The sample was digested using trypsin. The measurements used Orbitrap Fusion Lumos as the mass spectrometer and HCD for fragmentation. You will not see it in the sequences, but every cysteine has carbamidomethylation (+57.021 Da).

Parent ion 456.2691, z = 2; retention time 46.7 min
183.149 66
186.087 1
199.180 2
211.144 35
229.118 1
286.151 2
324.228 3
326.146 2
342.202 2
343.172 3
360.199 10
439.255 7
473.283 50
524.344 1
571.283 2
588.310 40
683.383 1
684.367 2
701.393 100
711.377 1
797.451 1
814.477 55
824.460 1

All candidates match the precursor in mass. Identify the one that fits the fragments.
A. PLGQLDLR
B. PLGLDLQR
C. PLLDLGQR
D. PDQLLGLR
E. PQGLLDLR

Select C (PLLDLGQR). Matched b and y ions per candidate: 3 for A, 3 for B, 8 for C, 1 for D and 1 for E.

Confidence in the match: firm
Annotated peaks: 183.149 is a2, 186.087 is internal GQ, 211.144 is b2, 229.118 is internal LD, 286.151 is y2-NH3, 324.228 is b3, 342.202 is internal LLD, 343.172 is y3-NH3, 360.199 is y3, 439.255 is b4, 473.283 is y4, 571.283 is y5-NH3, 588.310 is y5, 683.383 is y6-H2O, 684.367 is y6-NH3, 701.393 is y6, 797.451 is y7-NH3, 814.477 is y7